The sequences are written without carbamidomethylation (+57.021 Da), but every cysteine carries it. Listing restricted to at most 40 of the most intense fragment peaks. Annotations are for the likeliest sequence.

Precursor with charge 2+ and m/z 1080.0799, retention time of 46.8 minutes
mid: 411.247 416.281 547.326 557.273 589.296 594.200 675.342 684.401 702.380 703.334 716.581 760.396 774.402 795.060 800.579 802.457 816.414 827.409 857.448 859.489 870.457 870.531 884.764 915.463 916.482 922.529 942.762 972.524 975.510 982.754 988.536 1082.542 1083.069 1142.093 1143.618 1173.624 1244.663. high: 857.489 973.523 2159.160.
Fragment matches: y4 = 416.281, y5 +M = 547.326, y9 = 857.489, y13 = 1244.663, y20++ = 973.523, b7 = 703.334, y19-NH3++ = 916.482, b5-H2O = 557.273, a7 = 675.342, precursor = 2159.160, internal PYTGAV = 589.296
Suggested sequence: VNPYTGAVLGTTQPGGVMGVIK [probable, 90%]
Modifications: none
Elemental formula: C96H159N25O29S
Calculated mass: 2158.1456 Da
Bonds covered: 6 of 21
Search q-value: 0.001
From protein: PiuB-related membrane protein (CCNA_03616, A0A0H3CDU1)
Position in protein: 114-135
Protein's organism: Caulobacter vibrioides

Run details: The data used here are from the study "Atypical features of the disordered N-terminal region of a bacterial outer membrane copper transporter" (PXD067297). The origin of the sample is Caulobacter vibrioides NA1000. Conditions of this sample: strain: NA1000; medium: PYE. Proteolysis: trypsin. Instrument | timsTOF Pro.